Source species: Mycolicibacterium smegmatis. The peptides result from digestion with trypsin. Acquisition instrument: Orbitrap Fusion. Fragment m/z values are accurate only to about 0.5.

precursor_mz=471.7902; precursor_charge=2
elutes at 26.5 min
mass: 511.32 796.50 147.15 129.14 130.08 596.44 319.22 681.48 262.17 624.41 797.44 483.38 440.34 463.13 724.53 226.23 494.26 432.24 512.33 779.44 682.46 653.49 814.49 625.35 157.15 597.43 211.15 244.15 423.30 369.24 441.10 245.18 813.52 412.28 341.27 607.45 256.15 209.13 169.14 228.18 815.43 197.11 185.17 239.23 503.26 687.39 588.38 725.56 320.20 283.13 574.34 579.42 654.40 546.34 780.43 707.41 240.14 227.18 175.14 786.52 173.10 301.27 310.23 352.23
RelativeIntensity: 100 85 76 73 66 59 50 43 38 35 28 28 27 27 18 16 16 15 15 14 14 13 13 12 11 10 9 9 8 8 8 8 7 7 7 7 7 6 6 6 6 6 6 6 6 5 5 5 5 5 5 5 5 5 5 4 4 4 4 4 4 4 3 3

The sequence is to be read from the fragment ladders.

For precursor m/z 471.7902 and charge 2+: neutral mass 941.566 Da.

In the y series, reading runs from the C-terminus and begins at water plus a proton (19.018):
y1 147.15: +128.13 = K/Q
y2 262.17: +115.02 = D
y3 319.22: +57.05 = G
y4 432.24: +113.02 = L/I
y5 503.26: +71.02 = A
y6 574.34: +71.08 = A
y7 687.39: +113.05 = L/I
y8 786.52: +99.13 = V
From the last y ion up to MH+: 156.05 = R

b series, reading in from the N-terminus, initial value a proton (1.007):
b2 256.15: +255.14 = tentatively R + V, order unknown
b3 369.24: +113.09 = L/I
b4 440.34: +71.10 = A
b5 511.32: +70.98 = A
b6 624.41: +113.09 = L/I
b7 681.48: +57.07 = G
b8 796.50: +115.02 = D
What is left from the last b ion to MH+ less water: 128.06 = K/Q

The peptide assignment is RVLAALGDK, for which the calculated mass is 941.566 Da. The mass differences alone cannot distinguish L from I or K from Q.

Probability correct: 99%
Explained peaks:
129.14 a1
147.15 y1
228.18 a2
239.23 b2-NH3
244.15 y2-H2O
256.15 b2
262.17 y2
301.27 y3-H2O
319.22 y3
341.27 a3
352.23 b3-NH3
369.24 b3
412.28 a4
423.30 b4-NH3
432.24 y4
440.34 b4
463.13 prec-H2O++
483.38 a5
494.26 b5-NH3
503.26 y5
511.32 b5
512.33 b5 iso1
574.34 y6
607.45 b6-NH3
624.41 b6
625.35 b6 iso1
653.49 a7
681.48 b7
682.46 b7 iso1
687.39 y7
779.44 b8-NH3
780.43 b8-NH3 iso1
786.52 y8
796.50 b8
797.44 b8 iso1